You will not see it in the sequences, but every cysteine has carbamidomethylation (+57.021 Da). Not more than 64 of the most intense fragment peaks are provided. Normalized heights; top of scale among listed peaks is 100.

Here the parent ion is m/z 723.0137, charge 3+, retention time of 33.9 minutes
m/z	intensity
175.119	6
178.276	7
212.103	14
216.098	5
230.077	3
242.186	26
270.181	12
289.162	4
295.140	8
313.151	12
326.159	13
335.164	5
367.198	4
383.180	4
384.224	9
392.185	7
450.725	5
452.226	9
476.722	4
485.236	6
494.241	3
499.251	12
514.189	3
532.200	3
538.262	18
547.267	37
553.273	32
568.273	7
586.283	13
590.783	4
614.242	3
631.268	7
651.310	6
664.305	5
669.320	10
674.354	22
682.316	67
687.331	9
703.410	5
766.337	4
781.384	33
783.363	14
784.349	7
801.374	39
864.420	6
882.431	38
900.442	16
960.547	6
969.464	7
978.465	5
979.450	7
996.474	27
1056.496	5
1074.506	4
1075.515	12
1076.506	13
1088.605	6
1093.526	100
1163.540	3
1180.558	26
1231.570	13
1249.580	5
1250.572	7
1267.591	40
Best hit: (+42.01)-KVNDSTNVSSPNTVETYNR
Assignment confidence: 80%
Runners-up: K(+42.01)VNDSTNVSSPNTVETYNR (10%)
From protein: DNA replication regulator SLD3 (SLD3, P53135)
Protein's organism: Saccharomyces cerevisiae
Fragment matches under the best match:
175.119 → y1 +R
289.162 → y2 +N
452.226 → y3 +Y
553.273 → y4 +T
682.316 → y5 +E
781.384 → y6 +V
882.431 → y7 +T
996.474 → y8 +N
1093.526 → y9 +P
547.267 → y9^2+
1180.558 → y10 +S
590.783 → y10^2+
1267.591 → y11 +S
270.181 → b2 +(+42.01)-KV
384.224 → b3 +N
499.251 → b4 +D
586.283 → b5 +S
687.331 → b6 +T
801.374 → b7 +N
900.442 → b8 +V
450.725 → b8^2+
494.241 → b9^2+ +S
1074.506 → b10 +S
664.305 → y5-18
864.420 → y7-18
978.465 → y8-18
979.450 → y8-17
1075.515 → y9-18
1076.506 → y9-17
538.262 → y9-18^2+
1163.540 → y10-17
1249.580 → y11-18
1250.572 → y11-17
367.198 → b3-17
568.273 → b5-18
669.320 → b6-18
335.164 → b6-18^2+
783.363 → b7-18
784.349 → b7-17
392.185 → b7-18^2+
969.464 → b9-18
485.236 → b9-18^2+
1056.496 → b10-18
242.186 → a2
212.103 → int PN
216.098 → int TN
230.077 → int ND
295.140 → int PNT-18
313.151 → int PNT

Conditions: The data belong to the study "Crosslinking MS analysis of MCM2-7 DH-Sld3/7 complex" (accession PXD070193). Species: Saccharomyces cerevisiae. Crosslinking mass spectrometry was used to check the 3D organisation of the phosphorylated MCM2-7 double hexamer bound to Sld3-Sld7, especially the flexible Sld3/7 regions, in support of cryo-EM models. A single BS3-crosslinked preparation was digested and fractionated by size exclusion chromatography, and each fraction was analysed by LC-MS/MS, with some fractions injected twice. The sample: run type: fraction series; material: purified MCM2-7 double hexamer-Sld3/Sld7 protein complex; treatment: BS3 crosslinking; dose: 5 mM BS3; extract: tryptic peptides, size exclusion enriched crosslinked peptides; fraction: SEC fraction 10. enzyme=trypsin. Spectrometer: Orbitrap Fusion Lumos.